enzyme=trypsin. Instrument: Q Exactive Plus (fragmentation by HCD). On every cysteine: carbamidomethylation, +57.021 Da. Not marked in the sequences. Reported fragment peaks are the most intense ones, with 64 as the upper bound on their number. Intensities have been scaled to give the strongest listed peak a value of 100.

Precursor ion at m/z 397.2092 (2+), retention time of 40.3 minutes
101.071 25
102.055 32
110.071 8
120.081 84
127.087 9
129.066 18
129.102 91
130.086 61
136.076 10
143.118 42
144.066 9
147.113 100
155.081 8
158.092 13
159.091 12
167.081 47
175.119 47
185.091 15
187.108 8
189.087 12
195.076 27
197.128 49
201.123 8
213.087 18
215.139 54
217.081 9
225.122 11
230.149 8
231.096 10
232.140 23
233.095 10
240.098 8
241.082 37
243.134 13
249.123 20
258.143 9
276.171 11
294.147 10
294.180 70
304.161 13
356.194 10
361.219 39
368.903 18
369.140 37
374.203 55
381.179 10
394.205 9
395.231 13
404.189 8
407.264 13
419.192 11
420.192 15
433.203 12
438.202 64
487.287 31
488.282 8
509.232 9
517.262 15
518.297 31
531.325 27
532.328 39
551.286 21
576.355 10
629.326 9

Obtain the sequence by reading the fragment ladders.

Charge 2+ and m/z 397.2092 put the neutral mass of the precursor at 792.404 Da.

y ladder from the C-terminus, baseline water + proton = 19.018:
y1 147.113: +128.095 = K
y2 294.147: +147.034 = M(+15.99)
y3 381.179: +87.032 = S
y4 438.202: +57.023 = G
y5 551.286: +113.084 = L/I
From the last y ion up to MH+: 242.13 = a gap that fits E + L/I, or K + N (order open)

That gives [242.13]LGSM(+15.99)K; these steps do not settle the rest. Each L may be isoleucine.

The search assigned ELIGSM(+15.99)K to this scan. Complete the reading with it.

EL weighs 242.127, for the gap of 242.13.
The peptide's calculated mass is 792.405 Da.

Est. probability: 99%
Peaks accounted for: 102.055 [a1], 129.102 [y1-H2O], 130.086 [y1-NH3], 147.113 [y1], 215.139 [a2], 225.122 [b2-H2O], 230.149 [y2-CH4SO], 243.134 [b2], 258.143 [internal IGS], 294.147 [y2], 374.203 [y4-CH4SO], 381.179 [y3], 395.231 [b4-H2O], 420.192 [y4-H2O], 438.202 [y4], 487.287 [y5-CH4SO], 551.286 [y5]